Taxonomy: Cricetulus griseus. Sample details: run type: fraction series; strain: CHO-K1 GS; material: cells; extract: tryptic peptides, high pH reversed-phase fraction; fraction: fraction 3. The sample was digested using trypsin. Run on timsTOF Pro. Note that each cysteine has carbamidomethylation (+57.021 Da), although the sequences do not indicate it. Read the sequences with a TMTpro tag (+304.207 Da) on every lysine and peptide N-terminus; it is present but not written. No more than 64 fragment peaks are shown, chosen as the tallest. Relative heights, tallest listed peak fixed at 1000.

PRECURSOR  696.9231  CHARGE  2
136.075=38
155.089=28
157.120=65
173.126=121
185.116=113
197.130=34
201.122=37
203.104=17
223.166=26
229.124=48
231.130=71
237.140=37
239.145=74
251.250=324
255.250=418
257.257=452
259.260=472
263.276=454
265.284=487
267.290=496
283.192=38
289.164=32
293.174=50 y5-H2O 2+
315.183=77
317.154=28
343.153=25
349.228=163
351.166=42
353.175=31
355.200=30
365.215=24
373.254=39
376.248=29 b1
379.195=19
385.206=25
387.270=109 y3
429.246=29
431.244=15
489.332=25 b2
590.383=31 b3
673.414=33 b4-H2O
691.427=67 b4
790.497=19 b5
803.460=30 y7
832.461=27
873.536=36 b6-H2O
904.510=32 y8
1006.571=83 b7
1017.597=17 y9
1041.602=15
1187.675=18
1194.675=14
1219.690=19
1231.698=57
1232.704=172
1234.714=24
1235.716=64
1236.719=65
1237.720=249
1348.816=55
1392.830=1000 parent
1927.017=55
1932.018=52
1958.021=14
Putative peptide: ALTTVTDLVR, highly likely
Bond coverage: 6 of 9
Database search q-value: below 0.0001
Order taken from the database: T6-D7, L8-R10